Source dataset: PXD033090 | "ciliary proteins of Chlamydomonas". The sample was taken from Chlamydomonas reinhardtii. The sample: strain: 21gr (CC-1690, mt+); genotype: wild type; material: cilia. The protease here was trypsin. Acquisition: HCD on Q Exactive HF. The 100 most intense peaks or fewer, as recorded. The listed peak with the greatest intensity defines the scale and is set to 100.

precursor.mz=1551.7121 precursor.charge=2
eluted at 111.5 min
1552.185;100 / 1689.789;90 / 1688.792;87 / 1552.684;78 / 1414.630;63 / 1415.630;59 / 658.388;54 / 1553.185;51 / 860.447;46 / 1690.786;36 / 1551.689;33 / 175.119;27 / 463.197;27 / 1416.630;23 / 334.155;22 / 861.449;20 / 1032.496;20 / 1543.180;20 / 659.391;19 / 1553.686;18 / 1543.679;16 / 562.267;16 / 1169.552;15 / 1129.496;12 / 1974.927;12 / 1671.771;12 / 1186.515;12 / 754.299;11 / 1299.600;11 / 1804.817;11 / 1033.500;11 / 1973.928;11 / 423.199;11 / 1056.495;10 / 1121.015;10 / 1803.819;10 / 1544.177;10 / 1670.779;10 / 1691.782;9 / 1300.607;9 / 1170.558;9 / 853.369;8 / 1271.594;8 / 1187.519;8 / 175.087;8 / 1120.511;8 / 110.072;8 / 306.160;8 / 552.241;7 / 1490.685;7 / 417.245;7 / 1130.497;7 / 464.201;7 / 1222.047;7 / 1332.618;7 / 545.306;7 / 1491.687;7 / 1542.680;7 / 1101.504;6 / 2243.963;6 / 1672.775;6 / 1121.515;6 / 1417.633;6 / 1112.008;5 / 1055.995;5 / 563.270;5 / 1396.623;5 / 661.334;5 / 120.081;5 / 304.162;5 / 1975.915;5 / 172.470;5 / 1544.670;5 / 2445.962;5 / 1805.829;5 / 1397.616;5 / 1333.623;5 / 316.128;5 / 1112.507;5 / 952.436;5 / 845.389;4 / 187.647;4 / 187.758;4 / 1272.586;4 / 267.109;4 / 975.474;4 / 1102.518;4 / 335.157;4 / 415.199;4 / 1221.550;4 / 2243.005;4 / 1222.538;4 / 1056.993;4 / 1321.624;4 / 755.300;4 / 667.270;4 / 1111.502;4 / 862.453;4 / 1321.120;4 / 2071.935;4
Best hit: FWEVVSDEHGIDPTGTYHGDSDLQLER (99%)
Modified residues: none; Precursor mass error: +3.0 ppm; Share of listed intensity explained: 69%; Source protein: Tubulin beta-1/beta-2 chain (TUBB1, P04690); Organism: Chlamydomonas reinhardtii; Measured neutral mass: 3101.410 Da; Stretches of unproven order: F1-W2, S6-D7, P13-T14, G15-T16, S21-D22
Annotation:
  110.072 imm. H
  120.081 imm. F
  175.119 y1
  267.109 int EH
  304.162 y2
  306.160 a2
  316.128 int WE
  334.155 b2
  335.157 b2 isotope
  415.199 int WEV
  417.245 y3
  423.199 int HGID
  463.197 b3
  464.201 b3 isotope
  545.306 y4
  562.267 b4
  563.270 b4 isotope
  658.388 y5
  659.391 y5 isotope
  661.334 b5
  845.389 b7-H2O
  860.447 y7
  861.449 y7 isotope
  862.453 y7 2nd isotope
  975.474 y8
  1032.496 y9
  1033.500 y9 isotope
  1055.995 y19²⁺
  1056.495 y19²⁺ isotope
  1056.993 y19²⁺ 2nd isotope
  1101.504 a9
  1120.511 y20²⁺
  1121.015 y20²⁺ isotope
  1121.515 y20²⁺ 2nd isotope
  1129.496 b9
  1130.497 b9 isotope
  1169.552 y10
  1170.558 y10 isotope
  1186.515 b10
  1187.519 b10 isotope
  1221.550 y22²⁺
  1222.047 y22²⁺ isotope
  1222.538 y22²⁺ 2nd isotope
  1299.600 b11
  1300.607 b11 isotope
  1332.618 y11
  1333.623 y11 isotope
  1396.623 b12-H2O
  1397.616 b12-H2O isotope
  1414.630 b12
  1415.630 b12 isotope
  1416.630 b12 2nd isotope
  1417.633 b12 3rd isotope
  1490.685 y13
  1491.687 y13 isotope
  1670.779 y15-H2O
  1671.771 y15-NH3
  1672.775 y15-NH3 isotope
  1688.792 y15
  1689.789 y15 isotope
  1690.786 y15 2nd isotope
  1691.782 y15 3rd isotope
  1803.819 y16
  1804.817 y16 isotope
  1805.829 y16 2nd isotope
  1973.928 y18
  1974.927 y18 isotope
  1975.915 y18 2nd isotope